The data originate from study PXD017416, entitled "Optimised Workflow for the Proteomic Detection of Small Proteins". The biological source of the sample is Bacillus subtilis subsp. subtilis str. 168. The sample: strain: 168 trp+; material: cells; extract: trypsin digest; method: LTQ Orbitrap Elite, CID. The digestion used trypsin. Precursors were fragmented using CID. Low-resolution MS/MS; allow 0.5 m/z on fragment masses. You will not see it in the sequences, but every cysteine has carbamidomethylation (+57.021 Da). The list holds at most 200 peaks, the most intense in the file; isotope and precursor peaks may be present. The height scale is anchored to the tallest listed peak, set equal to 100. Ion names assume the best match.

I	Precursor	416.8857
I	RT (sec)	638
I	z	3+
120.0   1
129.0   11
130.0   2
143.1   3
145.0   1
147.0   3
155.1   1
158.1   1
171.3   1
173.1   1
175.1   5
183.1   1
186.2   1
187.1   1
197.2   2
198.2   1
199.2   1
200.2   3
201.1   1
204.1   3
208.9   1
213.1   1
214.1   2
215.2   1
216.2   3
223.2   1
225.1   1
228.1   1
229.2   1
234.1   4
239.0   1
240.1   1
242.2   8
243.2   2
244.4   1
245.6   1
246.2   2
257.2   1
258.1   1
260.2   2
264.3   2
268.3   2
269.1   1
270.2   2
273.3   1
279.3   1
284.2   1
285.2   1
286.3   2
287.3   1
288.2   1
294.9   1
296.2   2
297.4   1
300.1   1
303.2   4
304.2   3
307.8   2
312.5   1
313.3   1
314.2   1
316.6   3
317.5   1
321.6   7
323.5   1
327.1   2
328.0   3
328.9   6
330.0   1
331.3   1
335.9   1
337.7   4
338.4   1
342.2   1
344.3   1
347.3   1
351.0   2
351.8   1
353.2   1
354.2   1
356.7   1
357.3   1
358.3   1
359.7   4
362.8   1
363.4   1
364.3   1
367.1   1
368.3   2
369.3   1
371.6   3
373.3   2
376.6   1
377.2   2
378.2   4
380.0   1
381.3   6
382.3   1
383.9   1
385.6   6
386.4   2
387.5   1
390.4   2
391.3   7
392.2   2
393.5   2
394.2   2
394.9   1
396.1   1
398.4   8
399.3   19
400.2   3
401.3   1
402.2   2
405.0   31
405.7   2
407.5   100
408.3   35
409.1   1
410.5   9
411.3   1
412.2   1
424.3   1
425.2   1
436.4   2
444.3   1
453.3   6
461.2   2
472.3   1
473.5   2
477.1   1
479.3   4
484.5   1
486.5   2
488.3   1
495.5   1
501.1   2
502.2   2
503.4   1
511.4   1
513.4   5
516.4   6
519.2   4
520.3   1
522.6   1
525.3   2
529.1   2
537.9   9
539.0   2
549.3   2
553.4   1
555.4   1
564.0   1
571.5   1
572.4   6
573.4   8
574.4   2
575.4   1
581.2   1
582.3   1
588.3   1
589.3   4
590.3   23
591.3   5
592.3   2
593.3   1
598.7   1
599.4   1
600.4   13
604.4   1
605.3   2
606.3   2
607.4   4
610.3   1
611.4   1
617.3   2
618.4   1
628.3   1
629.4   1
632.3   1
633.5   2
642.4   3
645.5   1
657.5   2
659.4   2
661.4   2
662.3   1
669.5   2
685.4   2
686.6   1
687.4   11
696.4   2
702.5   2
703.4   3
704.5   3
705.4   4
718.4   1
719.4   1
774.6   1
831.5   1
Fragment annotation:
147.0	y(1) +K
204.1	y(2) +G
378.2	y(4) +SS
479.3	y(5) +T
607.4	y(6) +Q
200.2	b(2) +AK
513.4	b(5) +AEI
642.4	b(6) +E
129.0	y(1)-H2O
590.3	y(6)-NH3
591.3	y(6)-NH3 isotope
Peptide: AKAEIEQTSSGK 99%
Chemical formula: C51H89N15O21 | Error: -0.4 ppm